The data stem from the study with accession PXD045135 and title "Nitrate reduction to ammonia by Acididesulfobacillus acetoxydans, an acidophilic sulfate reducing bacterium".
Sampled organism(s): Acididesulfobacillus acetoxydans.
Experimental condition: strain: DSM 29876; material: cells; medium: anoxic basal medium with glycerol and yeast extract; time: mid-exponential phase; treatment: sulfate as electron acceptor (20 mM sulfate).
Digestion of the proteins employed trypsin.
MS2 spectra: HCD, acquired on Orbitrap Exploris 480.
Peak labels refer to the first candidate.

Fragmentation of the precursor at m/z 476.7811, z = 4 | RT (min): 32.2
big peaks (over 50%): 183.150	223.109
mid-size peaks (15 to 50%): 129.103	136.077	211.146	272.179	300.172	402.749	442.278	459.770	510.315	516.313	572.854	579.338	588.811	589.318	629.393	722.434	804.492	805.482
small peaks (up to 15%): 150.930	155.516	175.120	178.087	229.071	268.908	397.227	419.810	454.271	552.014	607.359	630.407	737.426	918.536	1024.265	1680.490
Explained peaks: 175.120 y1+, 442.278 y4+, 579.338 y5+, 804.492 y7+, 402.749 y7++, 918.536 y8+, 459.770 y8++, 516.313 y9++, 572.854 y10++, 629.393 y11++, 722.434 y12++, 552.014 y14+++, 223.109 a2+, 183.150 int. PI-CO, 211.146 int. PI, 272.179 int. IW-CO, 300.172 int. IW, 397.227 int. PIW, 136.077 Y immonium
Suggested sequence: SYPIWLLLNPKHPAVR - confident
Mods: none; Elemental formula: C92H142N24O20; Share of listed intensity explained: 71%; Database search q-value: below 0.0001; Species: Acididesulfobacillus acetoxydans; Precursor neutral mass: 1903.095 Da; Order not shown by the fragments: S1-Y2, P3-I4, P10-K11, P13-V15